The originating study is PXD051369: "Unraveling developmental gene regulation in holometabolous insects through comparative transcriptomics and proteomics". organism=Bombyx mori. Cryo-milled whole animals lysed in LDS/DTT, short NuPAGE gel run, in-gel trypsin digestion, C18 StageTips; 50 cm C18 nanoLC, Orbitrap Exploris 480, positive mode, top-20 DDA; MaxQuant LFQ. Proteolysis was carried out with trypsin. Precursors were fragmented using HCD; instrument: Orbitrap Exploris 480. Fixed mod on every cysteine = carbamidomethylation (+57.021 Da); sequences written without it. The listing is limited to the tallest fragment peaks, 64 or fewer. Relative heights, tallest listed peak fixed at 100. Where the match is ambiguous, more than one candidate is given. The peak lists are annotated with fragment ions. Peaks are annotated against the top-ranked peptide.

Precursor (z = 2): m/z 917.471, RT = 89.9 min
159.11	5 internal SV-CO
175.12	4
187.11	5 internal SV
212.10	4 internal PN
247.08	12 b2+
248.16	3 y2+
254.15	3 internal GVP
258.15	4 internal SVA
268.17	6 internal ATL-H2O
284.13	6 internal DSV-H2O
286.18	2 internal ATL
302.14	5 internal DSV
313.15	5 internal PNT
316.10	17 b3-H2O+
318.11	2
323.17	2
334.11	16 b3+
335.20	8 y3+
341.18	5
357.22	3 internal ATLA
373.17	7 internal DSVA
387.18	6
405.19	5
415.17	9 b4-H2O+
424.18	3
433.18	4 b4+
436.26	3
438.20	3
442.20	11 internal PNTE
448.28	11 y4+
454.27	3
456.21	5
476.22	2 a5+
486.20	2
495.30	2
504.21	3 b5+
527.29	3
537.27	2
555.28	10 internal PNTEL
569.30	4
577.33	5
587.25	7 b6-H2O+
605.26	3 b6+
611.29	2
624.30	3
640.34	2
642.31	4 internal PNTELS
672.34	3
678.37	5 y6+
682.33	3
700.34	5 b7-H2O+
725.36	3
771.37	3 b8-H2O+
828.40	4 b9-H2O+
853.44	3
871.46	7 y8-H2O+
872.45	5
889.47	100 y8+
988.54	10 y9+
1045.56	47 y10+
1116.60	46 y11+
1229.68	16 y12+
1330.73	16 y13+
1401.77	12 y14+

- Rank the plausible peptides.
  MDSVATLAGVPNTELSTK (confidence 99%)

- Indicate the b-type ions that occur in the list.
  b2, b3, b4, b5 and b6.

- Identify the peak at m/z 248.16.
  m/z 248.16 represents y2+, namely the last 2 residues (TK), charge 1+.

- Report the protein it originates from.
  Elongation factor 1 delta (ef-1d, Q9BPS1), residues 59 to 76; the same sequence is also encoded elsewhere (other genes: 1).